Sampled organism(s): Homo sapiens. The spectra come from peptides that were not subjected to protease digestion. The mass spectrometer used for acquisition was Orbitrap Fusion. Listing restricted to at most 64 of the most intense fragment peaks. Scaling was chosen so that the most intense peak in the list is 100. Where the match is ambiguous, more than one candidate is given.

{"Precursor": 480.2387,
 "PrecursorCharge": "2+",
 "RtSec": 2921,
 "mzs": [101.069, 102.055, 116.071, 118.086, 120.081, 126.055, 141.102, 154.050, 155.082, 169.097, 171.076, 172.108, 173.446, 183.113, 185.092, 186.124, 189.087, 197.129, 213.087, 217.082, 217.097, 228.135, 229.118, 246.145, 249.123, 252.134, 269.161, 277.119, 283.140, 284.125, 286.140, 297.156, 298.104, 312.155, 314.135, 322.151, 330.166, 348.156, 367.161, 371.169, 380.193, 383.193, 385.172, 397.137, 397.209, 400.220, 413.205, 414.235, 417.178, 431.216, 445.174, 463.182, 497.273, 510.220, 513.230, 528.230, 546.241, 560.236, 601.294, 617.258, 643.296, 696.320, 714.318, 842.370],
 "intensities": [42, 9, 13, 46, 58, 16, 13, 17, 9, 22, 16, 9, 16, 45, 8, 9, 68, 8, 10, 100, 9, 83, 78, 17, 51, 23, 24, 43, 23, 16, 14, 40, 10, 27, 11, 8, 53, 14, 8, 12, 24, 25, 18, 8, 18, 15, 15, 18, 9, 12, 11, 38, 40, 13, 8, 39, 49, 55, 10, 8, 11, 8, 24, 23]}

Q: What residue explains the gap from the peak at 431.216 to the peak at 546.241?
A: A difference of 115.025 is observed; it matches aspartate (D), residue mass 115.027.

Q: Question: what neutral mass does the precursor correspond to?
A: Subtract 1.00728 from the m/z and multiply the result by 2: 958.463 Da.

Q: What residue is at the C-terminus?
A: Valine [V].

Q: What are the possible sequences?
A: SEITDPAQV
Confidence: near certain, 99%

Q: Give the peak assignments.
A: 217.08 [b(2)] | 228.14 [y(2)-H2O] | 229.12 [y(2)-NH3] | 189.09 [a(2)] | 330.17 [b(3)] | 546.24 [b(5)] | 118.09 [y(1)] | 297.16 [PAQ internal] | 528.23 [b(5)-H2O] | 312.16 [b(3)-H2O] | 414.24 [y(4)] | 397.21 [y(4)-NH3] | 385.17 [TDPA internal] | 246.15 [y(2)] | 284.13 [DPA internal] | 413.21 [b(4)-H2O] | 431.22 [b(4)] | 314.14 [TDP internal] | 643.30 [b(6)] | 102.06 [immonium E] | 696.32 [b(7)-H2O]
Probable co-eluting peptide: FEADPPGQV [z=2] - 277.12 [b(2)] | 348.16 [b(3)] | 400.22 [y(4)] | 463.18 [b(4)] | 497.27 [y(5)] | 560.24 [b(5)] | 842.37 [b(8)]